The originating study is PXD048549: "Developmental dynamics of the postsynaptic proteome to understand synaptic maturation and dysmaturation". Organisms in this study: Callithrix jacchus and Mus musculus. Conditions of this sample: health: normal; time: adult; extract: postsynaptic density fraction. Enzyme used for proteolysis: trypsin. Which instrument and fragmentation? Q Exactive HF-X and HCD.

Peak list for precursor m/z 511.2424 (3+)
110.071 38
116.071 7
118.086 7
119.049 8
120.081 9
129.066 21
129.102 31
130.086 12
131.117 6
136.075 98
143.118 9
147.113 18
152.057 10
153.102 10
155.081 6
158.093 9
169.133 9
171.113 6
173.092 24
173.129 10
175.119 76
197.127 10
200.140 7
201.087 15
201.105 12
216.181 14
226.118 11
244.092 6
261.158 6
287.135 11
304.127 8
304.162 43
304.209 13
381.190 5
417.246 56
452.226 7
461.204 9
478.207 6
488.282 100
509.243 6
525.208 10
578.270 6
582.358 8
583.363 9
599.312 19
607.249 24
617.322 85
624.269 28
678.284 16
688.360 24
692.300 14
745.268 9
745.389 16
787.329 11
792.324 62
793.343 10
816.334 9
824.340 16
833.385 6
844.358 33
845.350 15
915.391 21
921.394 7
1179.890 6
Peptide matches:
* VGSHAGDYGAEALER (confidence 99%)
Modifications: none | Chemical formula: C64H98N20O24 | Mass error: -0.6 ppm | Share of listed intensity explained: 64% | Backbone bonds with an ion: 11 of 14 | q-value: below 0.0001
What each peak is: {"488.282": "y4", "136.075": "immonium Y", "617.322": "y5", "175.119": "y1", "417.246": "y3", "304.162": "y2", "110.071": "immonium H", "844.358": "b9", "129.102": "a2", "624.269": "b7", "688.360": "y6", "173.092": "AE-CO internal", "915.391": "b10", "129.066": "AG internal", "599.312": "y5-H2O", "745.389": "y7", "201.087": "AE internal", "787.329": "b8", "287.135": "y2-NH3", "226.118": "b3-H2O", "158.093": "y1-NH3", "452.226": "b5", "244.092": "AGD internal", "509.243": "b6", "381.190": "b4"}